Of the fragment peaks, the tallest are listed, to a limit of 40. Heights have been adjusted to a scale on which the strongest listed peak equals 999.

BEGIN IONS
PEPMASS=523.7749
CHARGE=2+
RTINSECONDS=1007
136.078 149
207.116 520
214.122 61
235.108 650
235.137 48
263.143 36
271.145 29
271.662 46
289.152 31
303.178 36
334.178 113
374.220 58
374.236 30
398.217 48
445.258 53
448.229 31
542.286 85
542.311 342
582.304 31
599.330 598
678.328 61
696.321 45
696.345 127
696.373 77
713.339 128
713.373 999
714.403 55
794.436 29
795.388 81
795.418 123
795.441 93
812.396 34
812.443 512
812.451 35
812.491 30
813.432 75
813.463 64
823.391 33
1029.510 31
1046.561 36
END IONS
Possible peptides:
#1 AYVNGPAAQR (near certain, 99%)
Modifications: none
Molecular formula: C45H71N15O14
Matched intensity: 82%
Backbone bonds with an ion: 7 of 9
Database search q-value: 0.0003
Protein match: Nonspecific lipid-transfer protein (LOC100283306, B6TGV6)
Protein positions: 73-82
Species: Zea mays
Residues whose order the peaks leave open: A1-Y2, Q9-R10
Ion assignments: imm(Y) = 136.078, a2 = 207.116, int(VN) = 214.122, b2 = 235.108, y5-NH3(2+) = 263.143, int(VNG) = 271.145, y5(2+) = 271.662, y2 = 303.178, b3 = 334.178, y3 = 374.220, y8-NH3(2+) = 398.217, y4 = 445.258, b4 = 448.229, y5 = 542.311, y6-NH3 = 582.304, y6 = 599.330, y7-NH3 = 696.345, y7 = 713.373, y8-NH3 = 795.418, y8 = 812.443, y8+i = 813.432

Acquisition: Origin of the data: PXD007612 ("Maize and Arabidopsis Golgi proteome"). Species in the dataset: Arabidopsis thaliana and Zea mays. Protein digestion was performed with trypsin. What were the spectra measured on? TripleTOF 5600.